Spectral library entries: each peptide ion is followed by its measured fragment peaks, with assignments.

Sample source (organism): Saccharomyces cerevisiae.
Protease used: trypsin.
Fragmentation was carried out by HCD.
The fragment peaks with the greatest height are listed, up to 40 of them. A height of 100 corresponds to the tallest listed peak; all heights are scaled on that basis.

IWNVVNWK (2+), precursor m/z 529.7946
110.0714=15 | 120.0812=100 | 129.1033=17 y1-H2O | 130.0654=11 | 131.0714=11 | 131.0822=19 | 132.0810=9 | 136.0764=16
141.1030=71 | 147.1023=31 | 147.1122=7 y1 | 159.0923=32 immonium W | 166.0869=52 | 170.0608=6 | 173.0930=8 | 173.1295=8
175.1189=7 | 186.1272=7 | 187.0875=14 | 214.1196=21 | 267.1357=22 | 272.1778=29 a2 | 284.1734=9 | 300.1722=16 b2
301.1320=13 | 313.1897=12 internal-NVV | 320.1615=10 | 328.1275=9 | 333.1935=20 y2 | 400.1984=9 internal-WNV | 414.2181=6 b3 | 430.2120=7 y3-NH3
447.2400=23 y3 | 546.3057=19 y4 | 587.2510=11 | 619.3625=6 | 645.3721=12 y5 | 742.3929=7 y6-NH3 | 759.4155=36 y6 | 945.5032=20 y7
Probability: 0.99

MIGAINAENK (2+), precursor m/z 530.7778
104.0533=24 immonium M | 110.0716=11 | 120.0811=9 | 129.1028=26 y1-H2O | 130.0869=7 y1-NH3 | 136.0764=10 | 147.1134=23 y1 | 156.0776=18
172.1160=31 | 199.1093=10 | 201.1235=6 | 217.1378=100 a2 | 219.1170=6 | 227.1036=20 | 245.1329=9 b2 | 248.1627=9
261.1572=11 y2 | 269.1613=10 | 284.1251=16 | 287.1718=7 | 302.1549=8 b3 | 305.1831=71 | 357.1787=7 | 367.1631=14
385.1735=32 | 390.1989=5 y3 | 403.1847=15 | 416.2156=11 | 434.2270=26 | 444.2101=11 y4-NH3 | 461.2394=7 y4 | 495.2565=13
513.2681=41 | 575.2797=12 y5 | 688.3638=11 y6 | 774.3782=7 | 799.3965=7 y8-NH3 | 814.4495=6 | 816.4238=50 y8 | 929.5052=7 y9
Probability: 0.99

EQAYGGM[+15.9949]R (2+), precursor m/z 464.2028
102.0557=12 a1 | 120.0816=6 | 129.0665=21 | 129.1030=6 | 130.0658=8 | 136.0761=32 immonium Y | 147.0781=5 | 147.1141=4
149.0451=14 | 150.0452=5 | 151.0429=6 | 159.0926=4 | 171.1504=4 | 175.1198=5 y1 | 212.1042=6 | 223.0668=11
225.0426=4 | 240.0993=27 b2-H2O | 258.1099=8 b2 | 311.1379=12 b3-H2O | 341.0187=14 | 342.0192=18 | 343.0174=88 | 359.0291=15
360.0316=20 | 361.0284=100 | 372.1989=21 y4-CH4SO | 382.6993=13 | 418.2616=3 | 429.0893=6 | 431.0885=51 | 436.1996=26 y4
447.1212=5 | 535.2615=21 y5-CH4SO | 579.2787=3 | 589.2800=4 | 599.2630=7 y5 | 606.3000=31 y6-CH4SO | 670.3035=14 y6 | 717.3256=4
Probability: 0.99

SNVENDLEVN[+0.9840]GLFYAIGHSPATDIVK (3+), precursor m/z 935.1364
120.0815=19 immonium F | 129.1031=21 y1-H2O | 130.0869=15 y1-NH3 | 136.0763=16 immonium Y | 147.1015=17 | 147.1148=11 y1 | 202.0827=100 b2 | 229.1200=13 internal-VE
243.1363=11 internal-LE | 301.1516=24 b3 | 327.1676=17 | 345.2158=12 | 398.2068=19 | 474.2178=12 | 511.2850=12 | 625.3310=15
743.4308=18 y7 | 757.8625=12 | 773.3986=12 | 830.4648=16 y8 | 844.9656=14 y16^2 | 845.4611=17 y16^2 iso1 | 851.4425=11 | 894.4719=11
902.4702=26 y17^2 | 902.9787=32 y17^2 iso1 | 903.4584=15 | 904.4237=11 | 907.4688=12 | 918.4423=17 | 952.0042=18 y18^2 | 967.5087=12
1007.5312=13 y10-NH3 | 1016.5144=17 y19^2 | 1024.5536=34 y10 | 1073.5710=11 | 1208.6696=17 y12 | 1246.6447=11 | 1252.6168=12 | 1371.7510=11
Probability: 0.95